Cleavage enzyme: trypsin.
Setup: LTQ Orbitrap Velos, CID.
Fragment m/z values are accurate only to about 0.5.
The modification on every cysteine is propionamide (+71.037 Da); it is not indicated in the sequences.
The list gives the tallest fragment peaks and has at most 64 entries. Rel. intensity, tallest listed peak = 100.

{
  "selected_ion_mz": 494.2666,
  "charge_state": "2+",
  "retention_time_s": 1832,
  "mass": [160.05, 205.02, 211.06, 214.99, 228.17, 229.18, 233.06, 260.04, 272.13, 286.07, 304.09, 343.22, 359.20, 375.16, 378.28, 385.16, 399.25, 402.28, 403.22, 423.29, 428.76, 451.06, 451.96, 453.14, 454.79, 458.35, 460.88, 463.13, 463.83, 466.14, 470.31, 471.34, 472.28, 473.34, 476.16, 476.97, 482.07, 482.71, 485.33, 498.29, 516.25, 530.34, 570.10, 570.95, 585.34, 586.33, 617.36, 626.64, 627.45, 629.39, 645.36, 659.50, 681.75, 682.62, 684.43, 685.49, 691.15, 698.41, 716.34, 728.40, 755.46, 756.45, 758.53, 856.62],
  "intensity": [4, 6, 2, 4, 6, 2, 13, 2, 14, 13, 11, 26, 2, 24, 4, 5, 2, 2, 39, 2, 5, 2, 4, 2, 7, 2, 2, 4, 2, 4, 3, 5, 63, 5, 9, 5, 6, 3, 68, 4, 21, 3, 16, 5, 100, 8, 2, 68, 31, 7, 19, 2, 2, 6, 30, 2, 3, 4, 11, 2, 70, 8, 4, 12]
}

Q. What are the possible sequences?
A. MTAVLEAPR (0.99)

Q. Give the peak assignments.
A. 205.02 -> a2 | 233.06 -> b2 | 272.13 -> y2 | 286.07 -> b3-H2O | 304.09 -> b3 | 343.22 -> y3 | 378.28 -> y7^2 | 385.16 -> b4-H2O | 403.22 -> b4 | 428.76 -> y8^2 | 472.28 -> y4 | 473.34 -> y4 M+1 | 485.33 -> p-H2O^2 | 498.29 -> b5-H2O | 516.25 -> b5 | 585.34 -> y5 | 586.33 -> y5 M+1 | 645.36 -> b6 | 684.43 -> y6 | 685.49 -> y6 M+1 | 698.41 -> b7-H2O | 716.34 -> b7 | 755.46 -> y7 | 756.45 -> y7 M+1 | 856.62 -> y8

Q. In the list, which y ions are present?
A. y2, y3, y4, y5, y6, y7 and y8.